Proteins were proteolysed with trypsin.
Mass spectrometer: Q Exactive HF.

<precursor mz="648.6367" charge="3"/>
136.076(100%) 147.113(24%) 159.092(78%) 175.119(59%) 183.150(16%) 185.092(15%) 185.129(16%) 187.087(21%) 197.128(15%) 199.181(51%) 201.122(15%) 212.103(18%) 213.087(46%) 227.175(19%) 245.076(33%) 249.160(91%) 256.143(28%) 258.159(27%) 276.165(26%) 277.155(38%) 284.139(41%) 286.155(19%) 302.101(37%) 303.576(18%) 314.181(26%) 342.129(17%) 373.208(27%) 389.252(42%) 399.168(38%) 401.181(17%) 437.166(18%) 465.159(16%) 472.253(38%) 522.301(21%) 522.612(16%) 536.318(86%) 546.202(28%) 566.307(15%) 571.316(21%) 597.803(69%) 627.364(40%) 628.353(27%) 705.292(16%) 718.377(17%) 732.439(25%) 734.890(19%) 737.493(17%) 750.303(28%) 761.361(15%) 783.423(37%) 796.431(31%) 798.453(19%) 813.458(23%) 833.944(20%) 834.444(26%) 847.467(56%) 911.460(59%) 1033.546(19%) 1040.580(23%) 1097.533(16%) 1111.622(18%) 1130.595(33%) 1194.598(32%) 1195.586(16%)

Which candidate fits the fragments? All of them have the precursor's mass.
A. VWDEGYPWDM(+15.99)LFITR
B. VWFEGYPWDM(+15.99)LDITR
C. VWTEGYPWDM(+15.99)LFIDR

A

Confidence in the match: 99%
Labelled peaks:
| m/z | ion |
|---|---|
| 136.076 | imm Y |
| 159.092 | imm W |
| 175.119 | y1 |
| 258.159 | a2 |
| 276.165 | y2 |
| 286.155 | b2 |
| 389.252 | y3 |
| 399.168 | int(PWD) |
| 401.181 | b3 |
| 465.159 | int(DEGY) |
| 536.318 | y4 |
| 546.202 | int(PWDM(+15.99)) |
| 597.803 | y9²⁺ |
| 732.439 | y6-CH4SO |
| 750.303 | b6 |
| 796.431 | y6 |
| 847.467 | y7-CH4SO |
| 911.460 | y7 |
| 1033.546 | y8-CH4SO |
| 1097.533 | y8 |
| 1130.595 | y9-CH4SO |
| 1194.598 | y9 |